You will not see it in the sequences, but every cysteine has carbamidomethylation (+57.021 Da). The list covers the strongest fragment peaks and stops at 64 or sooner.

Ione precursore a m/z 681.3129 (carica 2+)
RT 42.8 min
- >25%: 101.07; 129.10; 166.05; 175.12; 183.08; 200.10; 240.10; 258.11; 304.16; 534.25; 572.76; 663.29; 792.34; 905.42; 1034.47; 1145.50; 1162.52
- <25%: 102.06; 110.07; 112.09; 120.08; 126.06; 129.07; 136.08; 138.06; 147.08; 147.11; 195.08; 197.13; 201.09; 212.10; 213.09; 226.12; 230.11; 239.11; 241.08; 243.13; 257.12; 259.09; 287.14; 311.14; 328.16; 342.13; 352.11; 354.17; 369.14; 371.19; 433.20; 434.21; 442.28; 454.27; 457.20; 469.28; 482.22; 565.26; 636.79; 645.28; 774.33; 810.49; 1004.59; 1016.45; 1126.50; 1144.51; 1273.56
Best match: AQQELEETEER
Reliability: confident
Molecular formula: C54H88N16O25 | Calculated monoisotopic mass: 1360.6107 Da | Precursor error: +0.4 ppm | Explained intensity: 76% | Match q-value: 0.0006
Peak identities: 905.42 is y7; 200.10 is b2; 792.34 is y6; 1162.52 is y9; 183.08 is b2-17; 663.29 is y5; 1034.47 is y8; 175.12 is y1; 304.16 is y2; 240.10 is int(QE-18); 534.25 is y4; 1145.50 is y9-17; 101.07 is imm(Q); 258.11 is int(QE); 572.76 is y9-18^2; 1144.51 is y9-18; 328.16 is b3; 1016.45 is y8-18; 1273.56 is y10-17; 774.33 is y6-18; 241.08 is int(EE-18); 433.20 is y3; 636.79 is y10-18^2; 243.13 is int(EL); 645.28 is y5-18; 311.14 is b3-17; 102.06 is imm(E); 457.20 is b4; 230.11 is int(QE-28); 371.19 is int(QEL); 257.12 is int(QQ); 259.09 is int(EE); 287.14 is y2-17; 112.09 is imm(R-17)

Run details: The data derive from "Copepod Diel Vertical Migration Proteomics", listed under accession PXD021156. The study examines how daily physiological rhythms and diel vertical migration affect the metabolism of the subtropical copepod Pleuromamma xiphias. Individual copepods were collected in plankton tows at different times of day, representing different phases of migration, and were analysed by label-free proteomics with repeat injections. Peptides were produced with trypsin as the protease. Fragment spectra were generated by HCD and measured on Q Exactive.